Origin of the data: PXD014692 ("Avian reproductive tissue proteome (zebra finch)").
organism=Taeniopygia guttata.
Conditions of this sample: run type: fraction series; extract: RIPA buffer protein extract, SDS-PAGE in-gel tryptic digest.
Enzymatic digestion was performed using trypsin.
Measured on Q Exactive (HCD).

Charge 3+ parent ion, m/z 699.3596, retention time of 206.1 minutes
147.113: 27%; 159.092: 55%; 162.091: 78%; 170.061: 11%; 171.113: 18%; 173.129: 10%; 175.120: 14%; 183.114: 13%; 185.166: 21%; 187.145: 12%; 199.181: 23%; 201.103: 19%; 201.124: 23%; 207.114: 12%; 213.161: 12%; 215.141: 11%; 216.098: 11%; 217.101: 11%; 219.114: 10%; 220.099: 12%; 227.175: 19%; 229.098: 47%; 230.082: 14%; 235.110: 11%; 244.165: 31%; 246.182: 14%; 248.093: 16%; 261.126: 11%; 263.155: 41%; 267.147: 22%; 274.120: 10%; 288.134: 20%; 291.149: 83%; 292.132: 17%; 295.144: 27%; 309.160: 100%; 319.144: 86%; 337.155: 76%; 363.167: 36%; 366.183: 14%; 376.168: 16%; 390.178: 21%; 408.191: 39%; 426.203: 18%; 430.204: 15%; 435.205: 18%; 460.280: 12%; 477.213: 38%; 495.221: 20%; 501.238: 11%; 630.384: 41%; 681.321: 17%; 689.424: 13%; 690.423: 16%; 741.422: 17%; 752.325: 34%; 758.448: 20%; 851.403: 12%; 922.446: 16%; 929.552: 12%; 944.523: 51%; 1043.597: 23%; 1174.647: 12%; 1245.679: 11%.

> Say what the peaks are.
147.113,y1 +K
246.182,y2 +V
173.129,y3^2 +V
460.280,y4 +D
630.384,y6 +GL
758.448,y7 +Q
944.523,y8 +W
1043.597,y9 +V
1174.647,y10 +M
1245.679,y11 +A
752.325,b7
851.403,b8 +V
922.446,b9 +A
741.422,y7-NH3
159.092,immonium W

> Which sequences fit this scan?
YM[Oxidation]SSGPIVAMVWQGLDVVK
Estimated confidence: almost certain